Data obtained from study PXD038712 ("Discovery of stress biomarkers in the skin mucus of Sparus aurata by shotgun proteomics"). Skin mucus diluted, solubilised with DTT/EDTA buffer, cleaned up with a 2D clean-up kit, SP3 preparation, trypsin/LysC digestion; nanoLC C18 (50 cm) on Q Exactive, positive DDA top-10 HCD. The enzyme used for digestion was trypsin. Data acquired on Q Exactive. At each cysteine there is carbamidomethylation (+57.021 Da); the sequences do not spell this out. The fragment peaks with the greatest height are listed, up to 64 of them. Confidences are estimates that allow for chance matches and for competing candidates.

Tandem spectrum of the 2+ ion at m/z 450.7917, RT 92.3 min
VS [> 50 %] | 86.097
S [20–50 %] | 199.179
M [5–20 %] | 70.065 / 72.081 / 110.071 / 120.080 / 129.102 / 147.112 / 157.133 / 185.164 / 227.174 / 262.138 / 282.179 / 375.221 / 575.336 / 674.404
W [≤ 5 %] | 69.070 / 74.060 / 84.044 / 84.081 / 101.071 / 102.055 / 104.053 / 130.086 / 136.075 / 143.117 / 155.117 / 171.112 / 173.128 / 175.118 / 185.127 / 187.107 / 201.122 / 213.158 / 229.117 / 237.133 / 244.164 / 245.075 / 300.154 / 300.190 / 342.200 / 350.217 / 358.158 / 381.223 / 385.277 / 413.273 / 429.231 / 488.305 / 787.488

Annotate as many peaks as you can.
mz,ion
147.112,y1
262.138,y2
375.221,y3
488.305,y4
575.336,y5
674.404,y6
787.488,y7
227.174,b2
413.273,b4
129.102,y1-18
130.086,y1-17
199.179,a2
385.277,a4
173.128,internal SL-28
185.164,internal IV-28
187.107,internal VS
201.122,internal SL
213.158,internal IV
229.117,internal LD
282.179,internal IVS-18
300.190,internal IVS
342.200,internal LLD
429.231,internal SLLD
72.081,imm(V)
84.081,imm(K-17)
86.097,imm(L/I)

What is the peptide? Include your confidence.
LIVSLLDK
P(correct): 0.99

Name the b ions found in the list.
b2 and b4.

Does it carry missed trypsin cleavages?
No, none.

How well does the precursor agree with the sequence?
The expected m/z is 450.7919, making the error -0.4 ppm.